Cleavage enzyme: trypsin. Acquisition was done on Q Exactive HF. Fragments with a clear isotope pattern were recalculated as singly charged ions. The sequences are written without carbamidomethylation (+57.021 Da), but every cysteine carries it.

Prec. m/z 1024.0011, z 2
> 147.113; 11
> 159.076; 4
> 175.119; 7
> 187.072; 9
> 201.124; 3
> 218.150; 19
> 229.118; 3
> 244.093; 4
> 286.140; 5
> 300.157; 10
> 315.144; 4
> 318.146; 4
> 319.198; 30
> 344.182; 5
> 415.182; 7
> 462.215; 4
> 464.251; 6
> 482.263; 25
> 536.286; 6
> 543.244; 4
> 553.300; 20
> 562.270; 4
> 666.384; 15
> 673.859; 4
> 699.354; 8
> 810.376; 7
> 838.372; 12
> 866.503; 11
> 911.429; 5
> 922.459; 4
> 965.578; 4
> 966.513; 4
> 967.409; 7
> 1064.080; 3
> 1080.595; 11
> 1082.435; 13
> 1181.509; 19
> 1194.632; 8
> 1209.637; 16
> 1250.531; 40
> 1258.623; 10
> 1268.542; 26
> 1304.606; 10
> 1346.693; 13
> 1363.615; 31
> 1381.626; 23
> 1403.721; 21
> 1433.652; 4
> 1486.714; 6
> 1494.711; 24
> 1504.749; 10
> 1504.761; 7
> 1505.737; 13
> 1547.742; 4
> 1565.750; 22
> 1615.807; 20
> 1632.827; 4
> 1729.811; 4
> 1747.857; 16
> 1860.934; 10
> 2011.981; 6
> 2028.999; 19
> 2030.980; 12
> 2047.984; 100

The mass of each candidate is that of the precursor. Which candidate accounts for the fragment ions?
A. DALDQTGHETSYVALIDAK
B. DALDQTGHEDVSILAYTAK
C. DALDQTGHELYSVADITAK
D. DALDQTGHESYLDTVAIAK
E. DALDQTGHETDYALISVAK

DALDQTGHEDVSILAYTAK, option B.

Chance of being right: 99%
Interpreted peaks: y1 at 147.11, a2 at 159.08, b2 at 187.07, y2-NH3 at 201.12, y2 at 218.15, internal LD at 229.12, internal DQ at 244.09, b3 at 300.16, y3 at 319.20, b4 at 415.18, y4-H2O at 464.25, y4 at 482.26, b5 at 543.24, y5 at 553.30, y6 at 666.38, y12++ at 673.86, a8 at 810.38, b8 at 838.37, y8 at 866.50, y17-NH3++ at 922.46, y9 at 965.58, b9 at 967.41, y10 at 1080.60, b10 at 1082.44, b11 at 1181.51, y11 at 1209.64, b12-H2O at 1250.53, b12 at 1268.54, y12 at 1346.69, b13-H2O at 1363.62, b13 at 1381.63, y13 at 1403.72, b14 at 1494.71, y14 at 1504.76, b15-H2O at 1547.74, b15 at 1565.75, y15-NH3 at 1615.81, y15 at 1632.83, y16 at 1747.86, y17 at 1860.93